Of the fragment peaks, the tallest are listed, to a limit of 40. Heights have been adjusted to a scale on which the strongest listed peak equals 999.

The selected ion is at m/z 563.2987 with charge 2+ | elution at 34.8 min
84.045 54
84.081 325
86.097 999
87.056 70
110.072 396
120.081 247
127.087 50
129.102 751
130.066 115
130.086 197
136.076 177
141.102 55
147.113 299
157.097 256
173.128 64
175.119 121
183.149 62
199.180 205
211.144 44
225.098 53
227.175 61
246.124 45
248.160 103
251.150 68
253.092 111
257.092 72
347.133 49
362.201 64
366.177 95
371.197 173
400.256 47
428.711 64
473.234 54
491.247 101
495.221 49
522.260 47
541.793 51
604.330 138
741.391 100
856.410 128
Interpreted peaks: 147.113 [y1 +K]; 248.160 [y2 +T]; 362.201 [y3 +N]; 491.247 [y4 +E]; 246.124 [y4²⁺]; 604.330 [y5 +L]; 741.391 [y6 +H]; 371.197 [y6²⁺]; 856.410 [y7 +D]; 428.711 [y7²⁺]; 157.097 [b1 +(carb)-L]; 522.260 [b4 +IDH]; 130.086 [y1-NH3]; 473.234 [y4-H2O]; 129.102 [a1]; 225.098 [int(DH-CO)]; 251.150 [int(HL)]; 253.092 [int(DH)]; 366.177 [int(IDH)]; 495.221 [int(DHLE)]; 84.045 [Imm-E-H2O]; 84.081 [Imm-K-NH3]; 86.097 [Imm-L/I]; 87.056 [Imm-N]; 110.072 [Imm-H]
Peptide: (carb)-LIDHLENTK
ID confidence: 0.99
Mods: carbamylation on the N-terminus; Theoretical neutral mass: 1124.5826 Da; Explained intensity: 77%; Bonds covered: 8 of 8; Source protein: Probable ATP-dependent RNA helicase DDX47 (DDX47, Q9H0S4); Location: 153-161; Taxon: Homo sapiens; Residues the ladder does not order: none

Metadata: Sample origin: Homo sapiens. Peptides were generated by digestion with trypsin. The technique used to fragment the peptides was HCD.